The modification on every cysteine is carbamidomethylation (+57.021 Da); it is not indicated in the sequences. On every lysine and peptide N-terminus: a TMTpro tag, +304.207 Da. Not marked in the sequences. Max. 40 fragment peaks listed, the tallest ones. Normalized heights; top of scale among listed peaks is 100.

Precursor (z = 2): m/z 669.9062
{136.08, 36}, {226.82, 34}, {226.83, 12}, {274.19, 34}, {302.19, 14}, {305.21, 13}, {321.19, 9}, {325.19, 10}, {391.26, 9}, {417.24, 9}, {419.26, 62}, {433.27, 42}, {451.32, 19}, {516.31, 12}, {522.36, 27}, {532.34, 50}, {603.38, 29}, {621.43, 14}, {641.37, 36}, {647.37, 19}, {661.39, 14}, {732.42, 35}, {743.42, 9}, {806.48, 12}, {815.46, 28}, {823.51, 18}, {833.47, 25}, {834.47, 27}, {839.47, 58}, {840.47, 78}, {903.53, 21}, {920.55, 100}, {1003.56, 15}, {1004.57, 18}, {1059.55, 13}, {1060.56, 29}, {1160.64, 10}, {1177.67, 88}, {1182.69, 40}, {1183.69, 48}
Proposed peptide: NPPPLLEVR, confident
Chemical formula: C55[13C]7H104N14[15N]2O16; Cleavages seen: 4 of 8; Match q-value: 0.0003; Taxon: Bdellovibrio bacteriovorus
Marked peaks: {"274.19": "y2", "920.55": "y8", "419.26": "b1", "516.31": "b2", "823.51": "b5", "903.53": "y8-NH3", "806.48": "b5-NH3", "391.26": "a1", "661.39": "precursor-NH3++", "647.37": "PPPLLE internal", "305.21": "whole tag"}
Further peaks fit a co-eluting peptide: QVAETIGYPTPNLAAR/3 at m/z 669.04, with b2 532.34, b3 603.38, y6 641.37, b4 732.42, b5 833.47, y8 839.47, y10 1059.55

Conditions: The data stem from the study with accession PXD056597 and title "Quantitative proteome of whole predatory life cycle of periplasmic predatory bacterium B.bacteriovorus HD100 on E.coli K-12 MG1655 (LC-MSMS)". In terms of species, the sample is from Bdellovibrio bacteriovorus HD100. Sample details: strain: HD100 and K-12 MG1655; material: cell pellet; genotype: wild type; medium: Ca/HEPES buffer. The sample was digested using trypsin. Instrument: Orbitrap Fusion Lumos.